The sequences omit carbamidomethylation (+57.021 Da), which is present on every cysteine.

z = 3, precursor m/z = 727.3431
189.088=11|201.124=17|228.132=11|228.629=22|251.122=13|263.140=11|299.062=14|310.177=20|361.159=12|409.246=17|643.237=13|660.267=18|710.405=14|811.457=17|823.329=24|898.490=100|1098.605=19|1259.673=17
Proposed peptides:
1. QEIECYVCSLSTSTIVYK (fairly high, 90%)
Mods: only the fixed ones; Elemental formula: C94H150N22O33S2; Precursor mass error: -4.7 ppm; Explained intensity: 76%; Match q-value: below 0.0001; Taxon: Caenorhabditis elegans; Observed mass: 2179.007 Da
Assigned peaks: [(310.18, "y2"), (409.25, "y3"), (710.41, "y6"), (811.46, "y7"), (898.49, "y8"), (1098.61, "y10"), (660.27, "b5"), (823.33, "b6"), (643.24, "b5-NH3"), (189.09, "internal-ST"), (201.12, "internal-SL"), (263.14, "internal-YV")]

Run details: The sample comes from Caenorhabditis elegans. Sample details: material: whole animals, neuronal proteins labelled by TurboID; genotype: pan-neuronal pkc-1(A160E) gain of function; pan-neuronal TurboID; time: young adult; extract: streptavidin-enriched proteins, total peptides. For digestion, trypsin was used. Acquired on Q Exactive HF with HCD.